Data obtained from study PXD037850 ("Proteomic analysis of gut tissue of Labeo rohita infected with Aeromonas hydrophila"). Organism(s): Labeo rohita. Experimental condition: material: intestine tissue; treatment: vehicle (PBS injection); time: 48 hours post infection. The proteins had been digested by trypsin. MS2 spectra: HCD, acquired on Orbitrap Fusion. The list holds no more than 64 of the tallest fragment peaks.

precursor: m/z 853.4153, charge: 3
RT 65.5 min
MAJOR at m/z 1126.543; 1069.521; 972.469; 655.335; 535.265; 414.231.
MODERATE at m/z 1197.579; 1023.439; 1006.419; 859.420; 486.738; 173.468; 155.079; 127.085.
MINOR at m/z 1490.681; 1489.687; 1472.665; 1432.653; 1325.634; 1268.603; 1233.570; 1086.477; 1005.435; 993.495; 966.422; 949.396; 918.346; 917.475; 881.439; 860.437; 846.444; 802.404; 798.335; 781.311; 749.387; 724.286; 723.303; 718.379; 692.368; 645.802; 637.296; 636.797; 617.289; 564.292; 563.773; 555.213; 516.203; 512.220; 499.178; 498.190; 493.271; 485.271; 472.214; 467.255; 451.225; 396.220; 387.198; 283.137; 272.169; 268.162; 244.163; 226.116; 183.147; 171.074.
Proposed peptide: GADGNTGPAGPAGPLGAAGPP(+15.99)GFP(+15.99)GAP(+15.99)GPK (0.75)
Precursor neutral mass: 2557.224 Da
Peak identities: 127.085 int. GP-CO | 155.079 int. GP | 171.074 int. P(+15.99)G | 226.116 int. GPA | 244.163 y2 | 268.162 int. GPL | 283.137 int. GPAG | 396.220 y4-H2O | 414.231 y4 | 451.225 int. PAGPAG | 467.255 int. PLGAAG | 485.271 y5 | 486.738 y10++ | 493.271 int. PAGPLG | 498.190 b6-H2O | 499.178 b6-NH3 | 516.203 b6 | 535.265 y11++ | 555.213 b7-H2O | 563.773 y12++ | 655.335 y7 | 723.303 b9-H2O | 724.286 b9-NH3 | 781.311 b10-NH3 | 798.335 b10 | 802.404 y8 | 859.420 y9 | 949.396 b12-NH3 | 966.422 b12 | 972.469 y10 | 993.495 y23++ | 1005.435 b13-H2O | 1006.419 b13-NH3 | 1023.439 b13 | 1069.521 y11 | 1126.543 y12 | 1197.579 y13 | 1233.570 b15 | 1268.603 y14 | 1325.634 y15 | 1472.665 b19-NH3 | 1489.687 b19 | 1490.681 b19 13C